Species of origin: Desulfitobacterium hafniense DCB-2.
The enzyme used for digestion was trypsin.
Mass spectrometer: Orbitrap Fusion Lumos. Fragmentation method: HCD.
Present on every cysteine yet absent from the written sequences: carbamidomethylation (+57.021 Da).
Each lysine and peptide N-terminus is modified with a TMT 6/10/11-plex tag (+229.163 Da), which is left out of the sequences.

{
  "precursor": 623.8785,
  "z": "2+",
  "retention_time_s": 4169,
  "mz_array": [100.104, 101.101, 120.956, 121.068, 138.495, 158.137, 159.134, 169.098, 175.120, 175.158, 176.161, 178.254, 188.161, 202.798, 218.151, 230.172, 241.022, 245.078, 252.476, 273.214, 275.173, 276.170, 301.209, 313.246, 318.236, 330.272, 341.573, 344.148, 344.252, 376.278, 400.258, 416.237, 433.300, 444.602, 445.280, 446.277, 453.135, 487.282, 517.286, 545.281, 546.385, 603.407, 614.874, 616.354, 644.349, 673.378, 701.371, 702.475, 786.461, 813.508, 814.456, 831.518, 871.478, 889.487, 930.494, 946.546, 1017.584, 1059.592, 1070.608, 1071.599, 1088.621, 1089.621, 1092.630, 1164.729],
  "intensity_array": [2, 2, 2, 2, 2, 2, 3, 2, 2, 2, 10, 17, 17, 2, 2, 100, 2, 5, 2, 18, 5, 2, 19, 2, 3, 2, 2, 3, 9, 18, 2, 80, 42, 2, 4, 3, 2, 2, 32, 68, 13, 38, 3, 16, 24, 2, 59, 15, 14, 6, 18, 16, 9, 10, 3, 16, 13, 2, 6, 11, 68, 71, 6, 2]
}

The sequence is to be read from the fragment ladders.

With m/z 623.8785 and charge 2+, the precursor has a neutral mass of 1245.742 Da.

y series | from C-terminus | start H2O + H+ (19.018):
y1 376.278: +357.260 = K(+229.16)
y2 433.300: +57.022 = G
y3 546.385: +113.085 = L/I
y4 603.407: +57.022 = G
y5 702.475: +99.068 = V
y6 831.518: +129.043 = E
y7 946.546: +115.028 = D
Gap between the last y ion and the whole peptide (MH+): 300.20 = A with the terminal +229.16

The b ladder begins at 1.007 (a proton) and is read from the N-terminus:
b1 301.209: +300.202 = A with the terminal +229.16
b2 416.237: +115.028 = D
b3 545.281: +129.044 = E
b4 644.349: +99.068 = V
b5 701.371: +57.022 = G
b6 814.456: +113.085 = L/I
b7 871.478: +57.022 = G
End of the b ladder to MH+ - H2O: 357.26 = K(+229.16)

ADEVGIGK, calculated mass 1245.733 Da, is the peptide that was matched. Note that the steps do not separate L from I.

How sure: confident
Annotated peaks:
ion	m/z
whole tag	230.172
int. DE	245.078
a1	273.214
b1	301.209
int. DEV	344.148
y1	376.278
b2	416.237
y2	433.300
a3	517.286
b3	545.281
y3	546.385
y4	603.407
precursor-H2O++	614.874
a4	616.354
b4	644.349
a5	673.378
b5	701.371
y5	702.475
a6	786.461
y6-H2O	813.508
b6	814.456
y6	831.518
b7	871.478
y7	946.546